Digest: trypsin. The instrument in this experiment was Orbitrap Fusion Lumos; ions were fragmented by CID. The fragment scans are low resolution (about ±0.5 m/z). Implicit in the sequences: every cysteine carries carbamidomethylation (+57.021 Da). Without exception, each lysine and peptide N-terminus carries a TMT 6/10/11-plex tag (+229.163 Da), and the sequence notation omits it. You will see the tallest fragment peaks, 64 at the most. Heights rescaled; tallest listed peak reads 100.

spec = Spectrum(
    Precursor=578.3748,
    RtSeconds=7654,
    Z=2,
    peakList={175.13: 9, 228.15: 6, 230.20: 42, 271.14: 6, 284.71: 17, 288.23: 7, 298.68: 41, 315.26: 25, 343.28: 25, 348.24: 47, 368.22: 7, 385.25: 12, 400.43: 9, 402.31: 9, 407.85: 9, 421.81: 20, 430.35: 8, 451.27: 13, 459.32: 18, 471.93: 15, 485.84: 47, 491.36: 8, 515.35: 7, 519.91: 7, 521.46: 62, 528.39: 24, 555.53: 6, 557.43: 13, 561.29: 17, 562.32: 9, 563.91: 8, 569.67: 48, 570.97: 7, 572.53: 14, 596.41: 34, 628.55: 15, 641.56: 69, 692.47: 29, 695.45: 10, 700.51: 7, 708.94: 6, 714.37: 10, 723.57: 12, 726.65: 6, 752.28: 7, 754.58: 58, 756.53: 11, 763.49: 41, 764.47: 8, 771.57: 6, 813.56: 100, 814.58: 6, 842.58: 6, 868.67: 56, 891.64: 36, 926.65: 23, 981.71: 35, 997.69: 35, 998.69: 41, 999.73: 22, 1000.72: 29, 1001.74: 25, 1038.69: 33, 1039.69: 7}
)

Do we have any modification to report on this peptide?
No modifications to list.

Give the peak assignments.
175.13 -> y1; 288.23 -> y2; 402.31 -> y3; 515.35 -> y4; 628.55 -> y5; 756.53 -> y6; 813.56 -> y7; 343.28 -> b1; 400.43 -> b2; 528.39 -> b3; 641.56 -> b4; 754.58 -> b5; 868.67 -> b6; 981.71 -> b7; 271.14 -> y2-NH3; 385.25 -> y3-NH3; 726.65 -> a5; 569.67 -> precursor-H2O++; 814.58 -> y7 M+1

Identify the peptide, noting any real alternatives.
IGQLINLR
Confidence in the match: firm

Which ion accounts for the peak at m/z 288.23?
m/z 288.23 is due to y2, that is, the last 2 residues (LR), charge 1+.